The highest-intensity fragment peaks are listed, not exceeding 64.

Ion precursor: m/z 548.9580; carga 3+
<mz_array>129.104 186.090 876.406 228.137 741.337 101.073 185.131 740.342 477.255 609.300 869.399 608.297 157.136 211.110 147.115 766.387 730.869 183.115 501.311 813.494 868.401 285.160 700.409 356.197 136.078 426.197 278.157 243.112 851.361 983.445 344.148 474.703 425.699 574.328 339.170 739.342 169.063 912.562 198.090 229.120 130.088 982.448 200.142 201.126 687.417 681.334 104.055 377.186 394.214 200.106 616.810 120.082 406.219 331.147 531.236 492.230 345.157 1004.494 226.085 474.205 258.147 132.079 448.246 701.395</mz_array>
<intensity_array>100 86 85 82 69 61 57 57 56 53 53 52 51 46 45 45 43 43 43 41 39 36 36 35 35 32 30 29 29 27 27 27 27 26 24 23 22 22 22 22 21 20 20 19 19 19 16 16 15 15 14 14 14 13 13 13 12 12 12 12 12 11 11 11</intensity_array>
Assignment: IAVEDLKPSEDATEK
Match probability: 99%
Other contenders: none
Elemental formula: C70H117N17O28; Matched intensity: 28%; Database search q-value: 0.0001; Neutral mass: 1643.852 Da; Stretches of unproven order: D5-L6, P8-D11, A12-E14
Assigned peaks: y1 at 147.115, y4 at 448.246, y8 at 876.406, y9 at 1004.494, y11++ at 616.810, y12++ at 681.334, y13++ at 730.869, y14++ at 766.387, b2 at 185.131, y1-H2O at 129.104, y1-NH3 at 130.088, y2-H2O at 258.147, y11-NH3++ at 608.297, a2 at 157.136, int(VED) at 344.148
Another precursor seems to contribute: LNQMMAQMK, charge 2, m/z 547.77; its peaks: b2 at 228.137, y2 at 278.157, b3 at 356.197, y3 at 406.219, y4 at 477.255, y6 at 739.342

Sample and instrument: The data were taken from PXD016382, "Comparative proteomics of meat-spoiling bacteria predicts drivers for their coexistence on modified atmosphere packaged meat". Sample details: material: bacterial cells; medium: meat simulation medium; time: exponential growth phase. Digestion enzyme: trypsin. Peptides were fragmented with HCD and the spectra were recorded on Q Exactive HF-X.